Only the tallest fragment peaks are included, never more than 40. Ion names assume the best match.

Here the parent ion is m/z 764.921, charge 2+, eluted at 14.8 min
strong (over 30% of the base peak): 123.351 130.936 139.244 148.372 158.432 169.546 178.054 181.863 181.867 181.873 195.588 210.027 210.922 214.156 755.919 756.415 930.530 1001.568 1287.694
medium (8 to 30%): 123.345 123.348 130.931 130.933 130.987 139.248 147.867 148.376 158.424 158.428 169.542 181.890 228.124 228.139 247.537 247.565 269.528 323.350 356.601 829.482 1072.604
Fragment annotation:
829.482	y8+
930.530	y9+ +T
1001.568	y10+ +A
1072.604	y11+ +A
1287.694	y13+ +NT
214.156	a2+
755.919	precursor-H2O++
756.415	precursor-NH3++
Call: QINTAATGPAETVKK (fairly confident, 85%)
Modifications: none
Molecular formula: C65H113N19O23
Backbone bonds with an ion: 5 of 14
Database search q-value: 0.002
Organism: Kuenenia stuttgartiensis
Measured neutral mass: 1527.827 Da
Peptide ends: one end was not made by the enzyme
Residues the ladder does not order: Q1-I2, N3-T4, G8-K15

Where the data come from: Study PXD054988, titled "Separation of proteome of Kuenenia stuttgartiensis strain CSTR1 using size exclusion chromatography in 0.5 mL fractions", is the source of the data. Sample: Candidatus Kuenenia stuttgartensis. For digestion, trypsin was used. Fragmentation was carried out by HCD, with Orbitrap Fusion as the instrument.